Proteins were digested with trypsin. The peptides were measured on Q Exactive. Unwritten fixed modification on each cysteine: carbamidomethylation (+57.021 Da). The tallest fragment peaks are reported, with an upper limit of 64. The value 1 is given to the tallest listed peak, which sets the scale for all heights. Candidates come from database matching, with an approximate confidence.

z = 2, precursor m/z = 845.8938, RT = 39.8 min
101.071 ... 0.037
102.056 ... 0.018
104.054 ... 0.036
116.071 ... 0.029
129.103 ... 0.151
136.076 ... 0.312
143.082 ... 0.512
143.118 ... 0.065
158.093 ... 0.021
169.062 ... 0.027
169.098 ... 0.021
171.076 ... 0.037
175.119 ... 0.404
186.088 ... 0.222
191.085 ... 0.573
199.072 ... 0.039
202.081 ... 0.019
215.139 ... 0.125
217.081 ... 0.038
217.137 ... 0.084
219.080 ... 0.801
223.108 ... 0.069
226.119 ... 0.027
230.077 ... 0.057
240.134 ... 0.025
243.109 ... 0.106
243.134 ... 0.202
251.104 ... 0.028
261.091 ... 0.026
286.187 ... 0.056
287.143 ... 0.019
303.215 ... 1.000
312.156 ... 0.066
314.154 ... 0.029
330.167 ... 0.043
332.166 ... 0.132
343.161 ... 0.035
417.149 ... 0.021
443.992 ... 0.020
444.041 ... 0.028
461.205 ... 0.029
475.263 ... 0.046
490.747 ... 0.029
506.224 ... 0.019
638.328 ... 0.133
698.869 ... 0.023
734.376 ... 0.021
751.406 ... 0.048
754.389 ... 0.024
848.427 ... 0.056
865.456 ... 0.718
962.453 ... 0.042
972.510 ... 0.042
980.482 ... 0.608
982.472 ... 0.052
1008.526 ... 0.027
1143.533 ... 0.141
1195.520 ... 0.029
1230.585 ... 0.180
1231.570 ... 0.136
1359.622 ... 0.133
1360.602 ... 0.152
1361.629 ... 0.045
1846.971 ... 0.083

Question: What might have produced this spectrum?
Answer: {"SMIESYN[+0.9840]NLYGDKR": 0.99}

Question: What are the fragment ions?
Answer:
* 102.056 = imm E
* 104.054 = imm M
* 136.076 = imm Y
* 158.093 = y1-NH3
* 175.119 = y1
* 191.085 = a2
* 199.072 = ES-H2O internal
* 202.081 = N[+0.9840]N-CO internal
* 215.139 = IE-CO internal
* 217.081 = ES internal
* 219.080 = b2
* 223.108 = SY-CO internal
* 230.077 = N[+0.9840]N internal
* 243.134 = IE internal
* 251.104 = SY internal
* 286.187 = y2-NH3
* 303.215 = y2
* 312.156 = IES-H2O internal
* 314.154 = b3-H2O
* 330.167 = IES internal
* 332.166 = b3
* 343.161 = N[+0.9840]NL internal
* 461.205 = b4
* 475.263 = y4
* 490.747 = y8²⁺
* 506.224 = YN[+0.9840]NL internal
* 638.328 = y5
* 734.376 = y6-NH3
* 751.406 = y6
* 848.427 = y7-NH3
* 865.456 = y7
* 980.482 = y8
* 1230.585 = y10
* 1359.622 = y11

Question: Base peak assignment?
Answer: Peak at m/z 303.215, assigned y2: the last 2 residues (KR), charge 1+.

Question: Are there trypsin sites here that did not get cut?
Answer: 1, on the C-terminal side of K13.